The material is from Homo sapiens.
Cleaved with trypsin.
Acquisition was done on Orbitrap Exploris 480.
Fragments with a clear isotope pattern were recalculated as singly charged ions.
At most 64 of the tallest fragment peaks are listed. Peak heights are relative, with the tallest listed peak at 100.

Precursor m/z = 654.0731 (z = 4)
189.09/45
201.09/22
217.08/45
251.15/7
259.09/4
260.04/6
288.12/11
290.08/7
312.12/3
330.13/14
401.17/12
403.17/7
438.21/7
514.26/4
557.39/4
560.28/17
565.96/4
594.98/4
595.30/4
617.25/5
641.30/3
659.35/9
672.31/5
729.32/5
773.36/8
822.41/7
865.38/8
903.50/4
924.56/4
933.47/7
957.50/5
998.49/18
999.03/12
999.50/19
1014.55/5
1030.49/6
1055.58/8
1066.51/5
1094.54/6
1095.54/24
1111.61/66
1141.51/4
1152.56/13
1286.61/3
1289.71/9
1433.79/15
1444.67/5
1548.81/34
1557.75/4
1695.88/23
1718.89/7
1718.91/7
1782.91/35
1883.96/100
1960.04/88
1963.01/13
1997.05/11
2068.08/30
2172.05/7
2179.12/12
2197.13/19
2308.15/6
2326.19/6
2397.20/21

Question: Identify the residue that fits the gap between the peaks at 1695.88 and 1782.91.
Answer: The interval measures 87.03 and matches serine (S), residue mass 87.03.

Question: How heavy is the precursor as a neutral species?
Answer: 2612.263 Da, obtained as 4 × (m/z − 1.00728).

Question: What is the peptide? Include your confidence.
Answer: SEAEEAITSFN(+0.98)GHKPPGSSEPITVK
Reliability: near certain
Other possibilities: none in contention

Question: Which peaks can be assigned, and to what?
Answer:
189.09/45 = a2
201.09/22 = int. EA
217.08/45 = b2
251.15/7 = unknown
259.09/4 = int. EE
260.04/6 = unknown
288.12/11 = b3
290.08/7 = unknown
312.12/3 = int. EAE-H2O
330.13/14 = int. EAE
401.17/12 = int. AEEA
403.17/7 = unknown
438.21/7 = int. N(+0.98)GHK
514.26/4 = unknown
557.39/4 = unknown
560.28/17 = unknown
565.96/4 = y16+++
594.98/4 = y17+++
595.30/4 = unknown
617.25/5 = b6
641.30/3 = unknown
659.35/9 = unknown
672.31/5 = unknown
729.32/5 = unknown
773.36/8 = unknown
822.41/7 = unknown
865.38/8 = unknown
903.50/4 = unknown
924.56/4 = unknown
933.47/7 = y18-H2O++
957.50/5 = unknown
998.49/18 = unknown
999.03/12 = y19++
999.50/19 = unknown
1014.55/5 = y10
1030.49/6 = unknown
1055.58/8 = unknown
1066.51/5 = unknown
1094.54/6 = unknown
1095.54/24 = unknown
1111.61/66 = y11
1141.51/4 = unknown
1152.56/13 = unknown
1286.61/3 = unknown
1289.71/9 = unknown
1433.79/15 = y14
1444.67/5 = unknown
1548.81/34 = y15
1557.75/4 = unknown
1695.88/23 = y16
1718.89/7 = unknown
1718.91/7 = unknown
1782.91/35 = y17
1883.96/100 = y18
1960.04/88 = unknown
1963.01/13 = unknown
1997.05/11 = y19
2068.08/30 = y20
2172.05/7 = unknown
2179.12/12 = y21-H2O
2197.13/19 = y21
2308.15/6 = y22-H2O
2326.19/6 = y22
2397.20/21 = y23

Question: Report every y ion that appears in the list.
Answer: y10, y11, y14, y15, y16, y17, y18, y19, y20, y21, y22 and y23.

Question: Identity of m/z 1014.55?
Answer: That's y10 at m/z 1014.55, in other words the last 10 residues (PGSSEPITVK), charge 1+.

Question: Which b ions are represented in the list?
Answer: b2, b3 and b6.

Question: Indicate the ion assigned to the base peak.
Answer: The ion at m/z 1883.96 is y18, corresponding to the last 18 residues (TSFNGHKPPGSSEPITVK), charge 1+.